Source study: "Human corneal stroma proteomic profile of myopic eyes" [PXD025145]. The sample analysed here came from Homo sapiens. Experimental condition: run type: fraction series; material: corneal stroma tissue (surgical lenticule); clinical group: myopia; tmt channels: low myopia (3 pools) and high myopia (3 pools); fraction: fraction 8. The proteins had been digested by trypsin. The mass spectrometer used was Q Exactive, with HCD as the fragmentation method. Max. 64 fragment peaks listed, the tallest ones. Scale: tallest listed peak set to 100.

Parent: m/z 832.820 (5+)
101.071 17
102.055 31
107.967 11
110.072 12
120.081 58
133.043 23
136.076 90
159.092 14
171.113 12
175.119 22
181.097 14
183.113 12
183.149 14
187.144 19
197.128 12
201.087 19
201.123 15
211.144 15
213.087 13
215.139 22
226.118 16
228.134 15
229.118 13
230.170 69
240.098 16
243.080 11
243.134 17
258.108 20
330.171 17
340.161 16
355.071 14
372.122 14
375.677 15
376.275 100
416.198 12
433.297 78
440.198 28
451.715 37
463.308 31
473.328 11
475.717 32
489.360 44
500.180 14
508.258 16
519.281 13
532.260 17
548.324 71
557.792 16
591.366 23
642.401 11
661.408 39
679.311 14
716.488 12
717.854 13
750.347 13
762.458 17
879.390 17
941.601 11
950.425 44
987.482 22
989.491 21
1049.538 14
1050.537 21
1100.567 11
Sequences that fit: {"[+229.1629]-SAMC[+57.0215]AEAIVAGLSVETLEGTTLEVGC[+57.0215]SGDM[+15.9949]LTIN[+0.9840]GK[+229.1629]": "probable"}
Modifications: a TMT 6/10/11-plex tag on the N-terminus, carbamidomethylation on C4, carbamidomethylation on C26, oxidation on M30, deamidation on N34 and a TMT 6/10/11-plex tag on K36 | Elemental formula: C168[13C]8H297N41[15N]2O63S4 | Theoretical neutral mass: 4159.0450 Da | Intensity explained: 36% | Bonds covered: 10 of 35 | Source protein: Transforming growth factor-beta-induced protein ig-h3 (TGFBI, Q15582) | Residues: 314-349 | Organism: Homo sapiens | Neutral mass: 4159.064 Da | Order not fixed by the main ion series: S1-M3, I8-L31
Ion assignments: immonium E (102.06), immonium C(cam) (133.04), int VAG (228.13), intact tag (230.17), y1 (376.28), y2 (433.30), b3 (519.28), y3 (548.32), y4 (661.41), b4 (679.31), b5 (750.35), y5 (762.46), b6 (879.39), b7 (950.43)